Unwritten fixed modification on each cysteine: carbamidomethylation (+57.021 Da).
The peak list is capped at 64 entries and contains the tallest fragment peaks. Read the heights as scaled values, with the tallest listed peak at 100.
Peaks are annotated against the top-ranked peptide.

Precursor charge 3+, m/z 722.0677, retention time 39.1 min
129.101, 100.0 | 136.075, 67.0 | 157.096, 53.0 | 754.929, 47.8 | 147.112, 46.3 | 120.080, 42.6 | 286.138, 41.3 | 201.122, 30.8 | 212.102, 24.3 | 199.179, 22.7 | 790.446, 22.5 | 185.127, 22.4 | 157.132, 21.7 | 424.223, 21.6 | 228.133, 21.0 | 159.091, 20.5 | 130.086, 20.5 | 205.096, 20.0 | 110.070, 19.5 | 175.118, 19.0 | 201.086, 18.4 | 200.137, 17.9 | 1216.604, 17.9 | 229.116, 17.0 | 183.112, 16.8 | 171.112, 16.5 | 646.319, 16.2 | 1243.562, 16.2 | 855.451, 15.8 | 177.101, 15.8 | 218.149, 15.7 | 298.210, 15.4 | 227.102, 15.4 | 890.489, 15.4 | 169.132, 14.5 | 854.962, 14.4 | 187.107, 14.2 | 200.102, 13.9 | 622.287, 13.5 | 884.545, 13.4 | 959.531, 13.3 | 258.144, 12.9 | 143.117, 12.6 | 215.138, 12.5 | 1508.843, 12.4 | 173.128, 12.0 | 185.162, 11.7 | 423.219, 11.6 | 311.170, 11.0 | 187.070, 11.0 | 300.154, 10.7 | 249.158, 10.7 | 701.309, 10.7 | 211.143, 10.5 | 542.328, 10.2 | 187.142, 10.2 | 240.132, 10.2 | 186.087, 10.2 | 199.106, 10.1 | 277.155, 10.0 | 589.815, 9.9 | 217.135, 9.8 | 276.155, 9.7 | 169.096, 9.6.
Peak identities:
y1 147.112
y2 218.149
y5 542.328
y14 1508.843
y14 2+ 754.929
y15 2+ 790.446
y16 2+ 854.962
y17 2+ 890.489
b2 157.096
b3 286.138
y1-NH3 130.086
y2-H2O 200.137
y2-NH3 201.122
a2 129.101
a3 258.144
internal EVA 300.154
F immonium 120.080
What it could be:
- GVEVAEAPEGFAVRPLPNIAK, fairly high
Chemical formula: C98H158N26O29
Monoisotopic mass: 2163.1688 Da
Error: +5.8 ppm
Backbone bonds with an ion: 9 of 20
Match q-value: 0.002
Residues the ladder does not order: G1-V2, P8-L16, P17-I19

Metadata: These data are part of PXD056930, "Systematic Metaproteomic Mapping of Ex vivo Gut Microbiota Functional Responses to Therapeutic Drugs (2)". Conditions of this sample: organism: human gut metagenome; material: feces (ex vivo cultured gut microbiota). enzyme=trypsin. Fragment spectra were generated by HCD and measured on Orbitrap Exploris 480.